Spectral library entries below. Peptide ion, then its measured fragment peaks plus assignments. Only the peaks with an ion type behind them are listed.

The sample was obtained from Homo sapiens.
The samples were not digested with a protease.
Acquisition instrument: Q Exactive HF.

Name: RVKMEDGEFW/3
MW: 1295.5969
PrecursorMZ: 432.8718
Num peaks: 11
102.0556 21 E immonium
120.0813 100 F immonium
159.0920 77 W immonium
205.0976 52 y1+
256.1768 7 b2+
302.0981 7 EDG internal
352.1648 4 y2+
644.3558 11 b5+
759.3849 10 b6+
816.4083 8 b7+
945.4460 36 b8+
Probability correct: 0.99

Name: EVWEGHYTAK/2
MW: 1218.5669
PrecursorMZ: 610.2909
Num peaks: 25
102.0555 10 a1+
110.0717 24 H immonium
129.1026 100 y1-H2O+
130.0865 18 y1-NH3+
136.0760 31 Y immonium
147.1130 19 y1+
159.0920 74 W immonium
187.0717 6 EG internal
200.1400 5 y2-H2O+
201.1237 81 a2+
211.1078 6 b2-H2O+
218.1505 5 y2+
229.1188 7 b2+
316.1293 6 WE internal
319.1975 8 y3+
397.1888 7 b3-H2O+
415.1982 4 b3+
482.2613 11 y4+
487.1933 4 EGHY internal
601.2875 5 precursor-H2O++
676.3423 45 y6+
787.3730 14 y7-H2O+
805.3862 42 y7+
974.4366 19 y8-NH3+
991.4661 46 y8+
Probability correct: 0.99

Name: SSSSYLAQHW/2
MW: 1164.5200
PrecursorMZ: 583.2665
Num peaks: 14
84.0451 43 Q-NH3 immonium
86.0972 100 L/I immonium
101.0716 39 Q immonium
136.0759 39 Y immonium
147.0767 39 a2+
157.0613 13 b2-H2O+
175.0717 25 b2+
205.0980 14 y1+
244.0932 15 b3-H2O+
342.1572 49 y2+
541.2516 17 y4+
654.3361 31 y5+
817.4023 33 y6+
904.4362 14 y7+
Probability correct: 0.99

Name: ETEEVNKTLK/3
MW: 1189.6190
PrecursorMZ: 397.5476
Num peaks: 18
84.0451 62 E-H2O immonium
84.0815 67 K-NH3 immonium
86.0972 33 L/I immonium
87.0560 8 N immonium
102.0556 53 a1+
129.1027 100 y1-H2O+
130.0867 31 y1-NH3+
147.1130 35 y1+
203.1035 8 a2+
213.0877 20 b2-H2O+
231.0984 8 b2+
260.1978 7 y2+
361.2451 13 y3+
489.3405 10 y4+
603.3830 19 y5+
702.4529 8 y6+
813.4838 9 y7-H2O+
942.5306 28 y8-H2O+
Probability correct: 0.99